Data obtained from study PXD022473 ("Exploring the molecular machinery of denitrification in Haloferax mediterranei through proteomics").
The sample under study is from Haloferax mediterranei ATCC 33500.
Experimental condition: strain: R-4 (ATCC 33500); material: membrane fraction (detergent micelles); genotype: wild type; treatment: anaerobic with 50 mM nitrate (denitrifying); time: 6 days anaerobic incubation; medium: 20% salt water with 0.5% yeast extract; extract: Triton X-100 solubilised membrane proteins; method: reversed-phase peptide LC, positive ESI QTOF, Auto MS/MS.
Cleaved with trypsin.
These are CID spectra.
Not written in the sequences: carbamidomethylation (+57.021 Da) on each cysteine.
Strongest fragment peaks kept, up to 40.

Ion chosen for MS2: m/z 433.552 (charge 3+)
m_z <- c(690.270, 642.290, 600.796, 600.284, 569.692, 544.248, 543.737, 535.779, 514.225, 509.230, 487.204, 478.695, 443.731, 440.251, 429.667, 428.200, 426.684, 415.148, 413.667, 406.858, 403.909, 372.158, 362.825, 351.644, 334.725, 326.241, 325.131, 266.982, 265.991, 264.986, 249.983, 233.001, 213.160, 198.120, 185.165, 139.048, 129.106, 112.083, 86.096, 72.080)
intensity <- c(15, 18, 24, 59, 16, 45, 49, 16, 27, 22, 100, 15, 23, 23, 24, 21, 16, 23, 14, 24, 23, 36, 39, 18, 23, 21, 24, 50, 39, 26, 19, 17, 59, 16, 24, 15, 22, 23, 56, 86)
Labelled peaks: -
Putative peptide: unassigned
Precursor neutral mass: 1297.634 Da